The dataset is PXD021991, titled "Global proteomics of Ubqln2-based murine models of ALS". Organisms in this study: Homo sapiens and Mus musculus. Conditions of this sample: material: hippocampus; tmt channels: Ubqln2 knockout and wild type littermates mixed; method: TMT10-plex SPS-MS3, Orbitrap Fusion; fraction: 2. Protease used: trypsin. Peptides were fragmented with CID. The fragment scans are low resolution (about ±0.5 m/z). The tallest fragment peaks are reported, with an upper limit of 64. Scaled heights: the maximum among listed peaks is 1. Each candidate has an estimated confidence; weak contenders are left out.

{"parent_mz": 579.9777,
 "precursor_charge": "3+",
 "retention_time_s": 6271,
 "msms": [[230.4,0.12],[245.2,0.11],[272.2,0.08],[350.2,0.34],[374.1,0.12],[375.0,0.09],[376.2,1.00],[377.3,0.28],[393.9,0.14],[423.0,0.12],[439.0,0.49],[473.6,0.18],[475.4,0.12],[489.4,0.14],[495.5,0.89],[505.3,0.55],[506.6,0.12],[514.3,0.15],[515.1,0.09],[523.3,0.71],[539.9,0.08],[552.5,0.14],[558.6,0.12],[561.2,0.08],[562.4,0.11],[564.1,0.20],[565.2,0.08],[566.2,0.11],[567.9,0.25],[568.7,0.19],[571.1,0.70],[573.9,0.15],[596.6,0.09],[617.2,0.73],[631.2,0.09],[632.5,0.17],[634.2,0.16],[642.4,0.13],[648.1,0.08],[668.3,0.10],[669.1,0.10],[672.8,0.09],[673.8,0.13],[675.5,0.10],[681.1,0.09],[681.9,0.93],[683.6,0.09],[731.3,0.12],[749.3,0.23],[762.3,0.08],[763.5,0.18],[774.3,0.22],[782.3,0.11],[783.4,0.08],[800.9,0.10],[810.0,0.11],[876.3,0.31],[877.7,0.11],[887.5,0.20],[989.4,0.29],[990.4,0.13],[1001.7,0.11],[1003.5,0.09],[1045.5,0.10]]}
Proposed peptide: [TMT6plex]-ELC[Carbamidomethyl]MLLDEEK[TMT6plex]
Certainty: 99%
Chemical formula: C69[13C]8H130N14[15N]2O24S2
Theoretical neutral mass: 1736.9094 Da
Bond coverage: 5 of 9
Neutral mass: 1736.911 Da
Residues the ladder does not order: E1-L5
Peaks accounted for:
- y1, 376.2
- y1 M+1, 377.3
- b5++, 439.0
- b6++, 495.5
- y2, 505.3
- b8++, 617.2
- y3, 634.2
- b9-H2O++, 672.8
- b9++, 681.9
- y4-H2O, 731.3
- y4, 749.3
- b5, 876.3
- b6, 989.4
- b6 M+1, 990.4